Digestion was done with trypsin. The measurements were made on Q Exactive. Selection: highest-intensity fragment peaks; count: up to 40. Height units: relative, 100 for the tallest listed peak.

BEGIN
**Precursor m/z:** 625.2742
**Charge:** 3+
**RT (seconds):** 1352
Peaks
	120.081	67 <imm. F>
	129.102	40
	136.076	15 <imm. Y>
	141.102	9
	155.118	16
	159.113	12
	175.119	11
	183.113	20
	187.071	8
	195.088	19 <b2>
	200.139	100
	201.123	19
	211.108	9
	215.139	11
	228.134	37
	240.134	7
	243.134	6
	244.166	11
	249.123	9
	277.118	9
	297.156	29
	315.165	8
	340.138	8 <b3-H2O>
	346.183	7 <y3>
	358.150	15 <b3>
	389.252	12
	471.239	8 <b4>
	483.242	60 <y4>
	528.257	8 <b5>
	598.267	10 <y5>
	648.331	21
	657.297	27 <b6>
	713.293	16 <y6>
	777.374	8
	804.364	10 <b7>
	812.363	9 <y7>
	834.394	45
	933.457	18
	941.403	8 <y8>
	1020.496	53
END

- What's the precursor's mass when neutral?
  Using (m/z − 1.00728) × 3, the mass is 1872.801 Da.

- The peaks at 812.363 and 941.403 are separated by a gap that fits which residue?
  Gap 129.040: glutamate (E), residue mass 129.043.

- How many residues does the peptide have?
  Its length is 16 residues.

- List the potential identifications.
  HGYIGEFEEVDDHRNG
Certainty: 99%

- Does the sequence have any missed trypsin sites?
  1 left uncut: after R14.

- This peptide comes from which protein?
  Ribosomal protein S8 (AA0117_g11572, A0A177DY96, Alternaria alternata), residues 44 to 59; the same sequence is also encoded elsewhere (other genes: 1).

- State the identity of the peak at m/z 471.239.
  Peak m/z 471.239 -> b4: the first 4 residues (HGYI), charge 1+.

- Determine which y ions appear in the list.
  y3, y4, y5, y6, y7 and y8.